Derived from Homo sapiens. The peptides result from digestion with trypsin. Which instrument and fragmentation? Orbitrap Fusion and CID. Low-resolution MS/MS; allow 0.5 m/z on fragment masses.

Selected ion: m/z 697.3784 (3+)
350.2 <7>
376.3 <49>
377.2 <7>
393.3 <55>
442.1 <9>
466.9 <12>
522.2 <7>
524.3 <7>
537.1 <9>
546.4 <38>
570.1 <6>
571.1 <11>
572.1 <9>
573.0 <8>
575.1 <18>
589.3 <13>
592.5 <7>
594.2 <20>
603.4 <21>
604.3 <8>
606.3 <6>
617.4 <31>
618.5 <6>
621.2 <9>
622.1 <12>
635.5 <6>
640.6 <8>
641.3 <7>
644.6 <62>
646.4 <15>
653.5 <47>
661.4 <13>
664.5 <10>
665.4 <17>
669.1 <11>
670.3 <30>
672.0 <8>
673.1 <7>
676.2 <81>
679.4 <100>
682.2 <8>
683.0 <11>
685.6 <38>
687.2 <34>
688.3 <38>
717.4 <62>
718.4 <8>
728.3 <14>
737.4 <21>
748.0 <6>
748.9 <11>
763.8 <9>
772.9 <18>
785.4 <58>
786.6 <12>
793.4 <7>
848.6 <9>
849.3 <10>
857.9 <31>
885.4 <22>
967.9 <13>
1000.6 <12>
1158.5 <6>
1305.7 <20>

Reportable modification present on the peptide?
Yes, a TMT 6/10/11-plex tag on the N-terminus, oxidation on M11, acetylation on K15 and a TMT 6/10/11-plex tag on K16.

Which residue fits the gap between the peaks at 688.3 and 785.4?
The gap equals 97.1 and corresponds to proline (P), which has a residue mass of 97.1.

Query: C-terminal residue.
Lysine, i.e. K.

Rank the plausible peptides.
- (tmt)-EVSTAPAGTDM(ox)PAAK(ac)K(tmt) [high]

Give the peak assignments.
ion	m/z
y_1	376.3
y_2	546.4
y_3	617.4
y_4	688.3
y_5	785.4
y_5²⁺	393.3
y_6²⁺	466.9
y_7²⁺	524.3
y_8²⁺	575.1
y_9²⁺	603.4
y_11²⁺	687.2
b_4	646.4
b_5	717.4
b_7	885.4
b_9²⁺	522.2
b_10	1158.5
b_11	1305.7
b_11²⁺	653.5
b_13²⁺	737.4
b_14²⁺	772.9
b_15²⁺	857.9
b_11-H2O²⁺	644.6
b_13-H2O²⁺	728.3
y_1 iso1	377.2
y_3 iso1	618.5
b_5 iso1	718.4
y_5 iso1	786.6